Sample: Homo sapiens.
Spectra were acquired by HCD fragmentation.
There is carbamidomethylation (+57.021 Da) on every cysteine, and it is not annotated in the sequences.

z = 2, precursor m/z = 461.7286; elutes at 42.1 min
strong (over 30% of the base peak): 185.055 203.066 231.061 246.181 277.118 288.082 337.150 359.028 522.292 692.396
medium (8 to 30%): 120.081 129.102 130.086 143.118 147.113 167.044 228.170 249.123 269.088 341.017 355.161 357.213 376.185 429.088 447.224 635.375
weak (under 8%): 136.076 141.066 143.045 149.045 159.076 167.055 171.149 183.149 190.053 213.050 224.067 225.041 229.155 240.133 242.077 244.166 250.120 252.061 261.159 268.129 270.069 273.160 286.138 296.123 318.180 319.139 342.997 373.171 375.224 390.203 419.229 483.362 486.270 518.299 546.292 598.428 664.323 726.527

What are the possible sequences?
DDGIFEVK (firm, 99%)

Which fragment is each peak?
m/z 120.08: imm(F)
m/z 129.10: y1-H2O
m/z 130.09: y1-NH3
m/z 147.11: y1
m/z 203.07: a2
m/z 213.05: b2-H2O
m/z 228.17: y2-H2O
m/z 229.16: y2-NH3
m/z 231.06: b2
m/z 246.18: y2
m/z 249.12: internal-FE-CO
m/z 261.16: internal-IF
m/z 270.07: b3-H2O
m/z 277.12: internal-FE
m/z 286.14: internal-DGI
m/z 288.08: b3
m/z 318.18: internal-GIF
m/z 357.21: y3-H2O
m/z 375.22: y3
m/z 376.19: internal-FEV
m/z 390.20: internal-IFE
m/z 447.22: internal-GIFE
m/z 522.29: y4
m/z 635.38: y5
m/z 692.40: y6

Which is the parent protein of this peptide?
Heat shock 70 kDa protein 1-like (HSPA1L, P34931), residues 215 to 222 (shared; other genes: 2).

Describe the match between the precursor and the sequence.
By calculation the m/z is 461.7295, which means an error of -1.9 ppm.

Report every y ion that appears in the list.
y1, y2, y3, y4, y5 and y6.

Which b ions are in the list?
b2 and b3.